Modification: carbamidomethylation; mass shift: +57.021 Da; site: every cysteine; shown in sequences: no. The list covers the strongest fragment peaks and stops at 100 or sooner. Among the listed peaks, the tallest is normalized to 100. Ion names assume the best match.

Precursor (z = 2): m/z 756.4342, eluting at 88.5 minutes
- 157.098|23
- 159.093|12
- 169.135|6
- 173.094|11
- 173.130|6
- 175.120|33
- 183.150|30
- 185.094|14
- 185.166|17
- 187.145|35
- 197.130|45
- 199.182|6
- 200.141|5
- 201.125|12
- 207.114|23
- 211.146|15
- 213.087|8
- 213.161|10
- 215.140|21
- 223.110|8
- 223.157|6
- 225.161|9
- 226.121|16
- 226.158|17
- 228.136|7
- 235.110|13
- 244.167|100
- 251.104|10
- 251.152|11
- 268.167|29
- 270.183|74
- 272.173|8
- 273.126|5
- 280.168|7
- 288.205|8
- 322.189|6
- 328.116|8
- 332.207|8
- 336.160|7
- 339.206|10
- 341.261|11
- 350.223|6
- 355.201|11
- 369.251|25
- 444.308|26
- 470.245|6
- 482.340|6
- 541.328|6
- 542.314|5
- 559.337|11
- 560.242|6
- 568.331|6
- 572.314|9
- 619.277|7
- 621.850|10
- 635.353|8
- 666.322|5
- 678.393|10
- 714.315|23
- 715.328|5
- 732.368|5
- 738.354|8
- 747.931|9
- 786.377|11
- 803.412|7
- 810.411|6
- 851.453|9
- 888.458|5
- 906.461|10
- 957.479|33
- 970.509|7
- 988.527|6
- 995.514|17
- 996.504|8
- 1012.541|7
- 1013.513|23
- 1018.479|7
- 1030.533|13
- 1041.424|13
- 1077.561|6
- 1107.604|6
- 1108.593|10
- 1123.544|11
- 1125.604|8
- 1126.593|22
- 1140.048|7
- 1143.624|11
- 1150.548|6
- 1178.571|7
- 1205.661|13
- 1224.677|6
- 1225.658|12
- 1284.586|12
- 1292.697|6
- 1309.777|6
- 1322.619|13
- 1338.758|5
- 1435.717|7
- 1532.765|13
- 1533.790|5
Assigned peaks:
175.120	y(1) +R
288.205	y(2) +I
444.308	y(3) +R
559.337	y(4) +D
803.412	y(6) +ED
1030.533	y(8) +NI
1143.624	y(9) +I
572.314	y(9)^2
621.850	y(10)^2 +V
678.393	y(11)^2 +L
157.098	b(2) +GV
270.183	b(3) +L
369.251	b(4) +V
482.340	b(5) +I
1224.677	b(11)
541.328	y(4)-H2O
542.314	y(4)-NH3
786.377	y(6)-NH3
1012.541	y(8)-H2O
1013.513	y(8)-NH3
1125.604	y(9)-H2O
1126.593	y(9)-NH3
1225.658	y(10)-NH3
1338.758	y(11)-NH3
747.931	precursor-NH3^2
Proposed peptide: GVLVINIEDDRIR (secure, 99%)
Calculated monoisotopic mass: 1510.8467 Da
Precursor error: +4.7 ppm
Explained intensity: 29%
Bonds covered: 9 of 12
Precursor neutral mass: 1510.854 Da
Termini: one end was not made by the enzyme

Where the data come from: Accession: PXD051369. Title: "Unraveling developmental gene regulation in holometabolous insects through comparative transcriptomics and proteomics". Taxonomy: Bombyx mori. Recorded for this sample: material: whole animal; time: egg, freshly laid (white); stage: egg. Protease for the digest: trypsin. Instrument: Orbitrap Exploris 480 (fragmentation by HCD).